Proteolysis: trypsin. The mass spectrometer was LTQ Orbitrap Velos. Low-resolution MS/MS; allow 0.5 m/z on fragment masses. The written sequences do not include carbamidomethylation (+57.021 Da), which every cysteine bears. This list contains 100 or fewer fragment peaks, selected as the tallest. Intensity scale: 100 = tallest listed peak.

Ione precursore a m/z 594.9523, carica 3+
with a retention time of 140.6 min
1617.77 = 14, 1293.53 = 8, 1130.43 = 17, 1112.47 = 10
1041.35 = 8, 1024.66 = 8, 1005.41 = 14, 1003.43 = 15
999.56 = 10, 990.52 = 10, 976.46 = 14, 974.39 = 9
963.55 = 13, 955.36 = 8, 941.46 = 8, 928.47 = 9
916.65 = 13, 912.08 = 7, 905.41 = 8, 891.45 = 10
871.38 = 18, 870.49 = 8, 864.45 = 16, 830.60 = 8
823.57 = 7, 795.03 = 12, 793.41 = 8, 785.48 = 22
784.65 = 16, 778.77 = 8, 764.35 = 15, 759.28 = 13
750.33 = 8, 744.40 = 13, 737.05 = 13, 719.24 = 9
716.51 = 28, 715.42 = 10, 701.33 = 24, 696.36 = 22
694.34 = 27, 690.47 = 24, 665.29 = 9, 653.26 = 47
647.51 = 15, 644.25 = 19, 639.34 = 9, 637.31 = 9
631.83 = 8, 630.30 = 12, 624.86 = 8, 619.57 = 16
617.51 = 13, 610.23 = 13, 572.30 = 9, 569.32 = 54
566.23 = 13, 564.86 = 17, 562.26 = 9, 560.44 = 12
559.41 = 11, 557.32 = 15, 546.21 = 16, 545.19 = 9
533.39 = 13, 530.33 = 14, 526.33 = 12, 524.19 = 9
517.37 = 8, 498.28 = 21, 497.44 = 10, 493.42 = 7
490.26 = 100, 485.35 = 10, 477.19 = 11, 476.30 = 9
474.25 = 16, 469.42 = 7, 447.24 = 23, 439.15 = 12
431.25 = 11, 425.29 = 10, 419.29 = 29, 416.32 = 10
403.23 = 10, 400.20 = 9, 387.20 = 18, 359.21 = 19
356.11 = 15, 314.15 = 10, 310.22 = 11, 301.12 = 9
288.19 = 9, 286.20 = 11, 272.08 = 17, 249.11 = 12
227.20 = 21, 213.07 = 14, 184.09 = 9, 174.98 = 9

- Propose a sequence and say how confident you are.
  GLSCQPVEGAMYAFPR
Match confidence: very high

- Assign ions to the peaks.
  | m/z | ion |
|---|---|
| 174.98 | y1 |
| 272.08 | y2 |
| 419.29 | y3 |
| 490.26 | y4 |
| 653.26 | y5 |
| 1041.35 | y9 |
| 619.57 | y11^2 |
| 546.21 | b5 |
| 871.38 | b8 |
| 928.47 | b9 |
| 999.56 | b10 |
| 1130.43 | b11 |
| 1293.53 | b12 |
| 647.51 | b12^2 |
| 400.20 | b4-18 |

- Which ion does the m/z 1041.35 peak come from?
  Ion y9 is the peak at m/z 1041.35: the last 9 residues (EGAMYAFPR), charge 1+.

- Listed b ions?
  b5, b8, b9, b10, b11 and b12.

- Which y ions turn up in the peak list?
  y1, y2, y3, y4, y5, y9 and y11.